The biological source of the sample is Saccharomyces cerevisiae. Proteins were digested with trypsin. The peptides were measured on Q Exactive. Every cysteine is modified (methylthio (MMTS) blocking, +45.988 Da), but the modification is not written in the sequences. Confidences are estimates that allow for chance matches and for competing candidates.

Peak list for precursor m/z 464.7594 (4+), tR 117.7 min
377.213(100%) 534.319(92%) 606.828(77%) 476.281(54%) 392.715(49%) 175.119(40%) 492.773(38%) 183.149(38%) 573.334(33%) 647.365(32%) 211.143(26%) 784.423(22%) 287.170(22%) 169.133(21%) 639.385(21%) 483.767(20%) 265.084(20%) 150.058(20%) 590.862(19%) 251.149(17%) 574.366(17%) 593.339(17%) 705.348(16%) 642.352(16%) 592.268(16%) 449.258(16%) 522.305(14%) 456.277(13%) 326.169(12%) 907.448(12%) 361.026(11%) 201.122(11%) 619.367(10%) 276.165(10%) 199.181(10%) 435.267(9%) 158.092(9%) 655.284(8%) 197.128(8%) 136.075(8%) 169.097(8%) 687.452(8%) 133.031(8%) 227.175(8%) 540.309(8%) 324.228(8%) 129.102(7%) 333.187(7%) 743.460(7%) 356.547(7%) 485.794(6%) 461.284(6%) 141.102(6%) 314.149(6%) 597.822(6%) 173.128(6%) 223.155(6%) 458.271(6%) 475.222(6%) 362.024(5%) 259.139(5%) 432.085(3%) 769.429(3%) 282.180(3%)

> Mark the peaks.
377.21: y3, 606.83: b10^2, 476.28: y4, 392.72: b6^2, 175.12: y1, 492.77: b8^2, 573.33: y5, 647.37: b5, 784.42: b6, 287.17: y5^2, 169.13: internal-PV-CO, 483.77: b8-H2O^2, 251.15: internal-HL, 642.35: b11^2, 449.26: b7^2, 201.12: internal-LS, 619.37: a5, 276.17: y2, 158.09: y1-NH3, 197.13: internal-PV, 169.10: internal-AP, 540.31: b9-H2O^2, 141.10: internal-AP-CO, 597.82: b10-H2O^2, 173.13: internal-LS-CO, 223.16: internal-HL-CO, 458.27: y4-H2O, 259.14: y2-NH3

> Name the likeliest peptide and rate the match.
1. RPFFVHLSIDAPVTTR (0.99)

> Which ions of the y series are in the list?
y1, y2, y3, y4 and y5.

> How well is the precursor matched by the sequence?
Taking 464.7599 as the calculated m/z, the error equals -1.1 ppm.

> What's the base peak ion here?
m/z: 377.213 | Ion: y3 | Description: the last 3 residues (TTR), charge 1+

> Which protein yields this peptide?
Deoxycytidylate deaminase (DCD1, P06773), residues 66 to 81.